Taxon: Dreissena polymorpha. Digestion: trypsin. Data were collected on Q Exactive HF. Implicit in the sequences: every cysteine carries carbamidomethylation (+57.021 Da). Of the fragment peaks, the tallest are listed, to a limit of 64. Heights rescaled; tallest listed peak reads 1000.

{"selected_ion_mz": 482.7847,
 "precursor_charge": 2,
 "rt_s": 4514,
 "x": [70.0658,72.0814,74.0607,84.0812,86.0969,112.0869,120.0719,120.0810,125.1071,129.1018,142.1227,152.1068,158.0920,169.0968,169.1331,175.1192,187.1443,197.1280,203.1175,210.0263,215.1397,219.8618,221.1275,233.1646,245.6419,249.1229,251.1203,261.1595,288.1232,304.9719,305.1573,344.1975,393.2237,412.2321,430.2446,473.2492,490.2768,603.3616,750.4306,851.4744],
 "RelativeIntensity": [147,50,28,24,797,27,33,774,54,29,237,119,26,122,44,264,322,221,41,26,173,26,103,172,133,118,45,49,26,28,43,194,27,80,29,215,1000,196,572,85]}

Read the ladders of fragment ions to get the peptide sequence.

A neutral mass of 963.555 Da follows from the precursor at m/z 482.7847 with charge 2+.

y ions, from the C-terminus, starting at water plus a proton (19.018):
y1 175.1192: +156.1014 = R
y3 393.2237: +218.1045 = a gap that could be A + F
y4 490.2768: +97.0531 = P
y5 603.3616: +113.0848 = L/I
y6 750.4306: +147.0690 = F
y7 851.4744: +101.0438 = T
Spacing between the final y ion and MH+: 113.09 = L/I

These steps get as far as LTFLP[218.1045]R, leaving the gaps open. I and L are not distinguished.

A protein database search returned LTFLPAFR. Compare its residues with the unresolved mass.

AF weighs 218.106, for the gap of 218.1045.
Peptide mass: 963.554 Da (calculated).

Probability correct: 0.99
Peak identities:
ion	m/z
y1 +R	175.12
y3 +AF	393.22
y4 +P	490.28
y4²⁺	245.64
y5 +L	603.36
y6 +F	750.43
y7 +T	851.47
b2 +LT	215.14
y1-NH3	158.09
y2-NH3	305.16
y4-NH3	473.25
b2-H2O	197.13
b3-H2O	344.20
a2	187.14
int(PA)	169.10
int(TF-CO)	221.13
int(FL-CO)	233.16
int(TF)	249.12
int(FL)	261.16
P immonium	70.07
T immonium	74.06
L/I immonium	86.10
R-NH3 immonium	112.09
F immonium	120.08